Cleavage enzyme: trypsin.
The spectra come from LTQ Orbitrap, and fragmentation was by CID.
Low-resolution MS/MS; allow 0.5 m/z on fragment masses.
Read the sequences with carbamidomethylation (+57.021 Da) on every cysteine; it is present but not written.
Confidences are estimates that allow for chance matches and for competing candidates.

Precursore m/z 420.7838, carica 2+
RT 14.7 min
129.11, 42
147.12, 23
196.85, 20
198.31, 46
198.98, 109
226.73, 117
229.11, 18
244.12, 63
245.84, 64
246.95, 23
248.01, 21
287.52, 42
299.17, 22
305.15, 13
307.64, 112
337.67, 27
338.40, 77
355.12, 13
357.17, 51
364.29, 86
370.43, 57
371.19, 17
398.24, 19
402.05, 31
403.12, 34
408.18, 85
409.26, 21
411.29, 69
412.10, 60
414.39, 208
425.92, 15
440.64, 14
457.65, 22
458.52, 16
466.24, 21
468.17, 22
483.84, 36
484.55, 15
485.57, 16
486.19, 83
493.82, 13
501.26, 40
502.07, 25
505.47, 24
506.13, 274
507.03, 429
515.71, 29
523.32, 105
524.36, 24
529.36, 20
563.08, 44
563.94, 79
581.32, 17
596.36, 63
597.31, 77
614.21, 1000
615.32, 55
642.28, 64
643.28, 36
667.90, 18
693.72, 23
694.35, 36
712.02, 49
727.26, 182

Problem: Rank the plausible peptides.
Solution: IIKELPK
Estimated probability: 99%

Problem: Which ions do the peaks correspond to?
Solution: y_5 at 614.21, y_6 at 727.26, y_5++ at 307.64, a_2 at 198.98, y_6++ at 364.29, y_4 at 486.19, y_2 at 244.12, y_5-H2O at 596.36, y_5 isotope at 615.32, y_3 at 357.17, y_1-H2O at 129.11, b_6 at 694.35, y_1 at 147.12, y_4-H2O at 468.17, b_4-H2O at 466.24

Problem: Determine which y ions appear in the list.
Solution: y1, y2, y3, y4, y5 and y6.

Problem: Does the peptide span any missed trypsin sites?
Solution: 1, after K3.